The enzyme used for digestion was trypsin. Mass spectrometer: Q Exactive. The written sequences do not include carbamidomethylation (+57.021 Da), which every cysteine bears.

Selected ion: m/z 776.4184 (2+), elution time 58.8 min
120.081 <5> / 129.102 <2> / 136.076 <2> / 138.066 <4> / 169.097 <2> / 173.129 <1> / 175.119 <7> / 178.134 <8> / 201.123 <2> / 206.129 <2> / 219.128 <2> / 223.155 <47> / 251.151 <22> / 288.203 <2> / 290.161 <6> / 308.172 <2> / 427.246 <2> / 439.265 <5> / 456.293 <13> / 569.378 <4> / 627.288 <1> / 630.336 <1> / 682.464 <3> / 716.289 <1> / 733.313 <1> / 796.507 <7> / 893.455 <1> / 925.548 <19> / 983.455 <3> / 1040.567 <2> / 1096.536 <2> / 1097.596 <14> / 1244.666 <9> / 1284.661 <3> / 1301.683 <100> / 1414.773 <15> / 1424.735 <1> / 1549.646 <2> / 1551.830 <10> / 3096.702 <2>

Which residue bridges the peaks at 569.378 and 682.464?
gap=113.086; residue=leucine or isoleucine (L/I); residue mass=113.084

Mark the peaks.
456.293  y5
569.378  y6
682.464  y7
796.507  y8
925.548  y9
1040.567  y10
1097.596  y11
1244.666  y12
1301.683  y13
1414.773  y14
251.151  b2
308.172  b3
627.288  b6
983.455  b9
1096.536  b10
1284.661  y13-NH3
290.161  b3-H2O
223.155  a2
1551.830  prec
169.097  PA internal
120.081  F immonium

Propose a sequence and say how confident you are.
- HIGFGDENLLPALGV	high

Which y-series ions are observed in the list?
y5, y6, y7, y8, y9, y10, y11, y12, y13 and y14.

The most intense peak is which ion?
Ion: y13. m/z: 1301.683. Corresponds to the last 13 residues (GFGDENLLPALGV), charge 1+.

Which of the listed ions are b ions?
b2, b3, b6, b9 and b10.

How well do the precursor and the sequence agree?
Expected m/z 776.4119; deviation +8.3 ppm.